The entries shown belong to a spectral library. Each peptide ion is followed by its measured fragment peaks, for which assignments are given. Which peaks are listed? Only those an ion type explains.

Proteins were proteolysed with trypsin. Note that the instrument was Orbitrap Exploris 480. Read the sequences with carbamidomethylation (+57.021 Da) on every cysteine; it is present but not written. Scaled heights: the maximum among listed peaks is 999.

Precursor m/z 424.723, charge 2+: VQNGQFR
158.092[36] y(1)-NH3
172.073[15] internal-NG
175.119[208] y(1)
186.087[14] internal-GQ
200.139[33] a(2)
211.108[133] b(2)-NH3
228.134[170] b(2)
243.108[16] internal-QN
300.129[76] internal-QNG
305.161[43] y(2)-NH3
322.188[104] y(2)
433.221[16] y(3)-NH3
450.247[29] y(3)
490.241[42] y(4)-NH3
507.267[207] y(4)
604.281[119] y(5)-NH3
621.309[999] y(5)
732.341[308] y(6)-NH3
749.369[222] y(6)
Posterior probability: 0.99

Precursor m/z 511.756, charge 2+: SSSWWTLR
147.076[330] a(2)
159.091[407] W immonium
175.071[212] b(2)
175.119[287] y(1)
244.095[185] b(3)-H2O
389.251[232] y(3)
575.329[999] y(4)
761.414[318] y(5)
848.441[452] y(6)
Posterior probability: 0.99

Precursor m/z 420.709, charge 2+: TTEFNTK
129.102[247] y(1)-H2O
130.086[999] y(1)-NH3
147.113[146] y(1)
185.092[274] b(2)-H2O
203.102[404] b(2)
230.150[75] y(2)-H2O
231.096[87] internal-TE
248.161[298] y(2)
314.133[83] b(3)-H2O
345.178[115] y(3)-NH3
362.202[261] y(3)
491.255[84] y(4)-H2O
509.271[494] y(4)
620.306[255] y(5)-H2O
638.313[741] y(5)
739.358[295] y(6)
Posterior probability: 0.99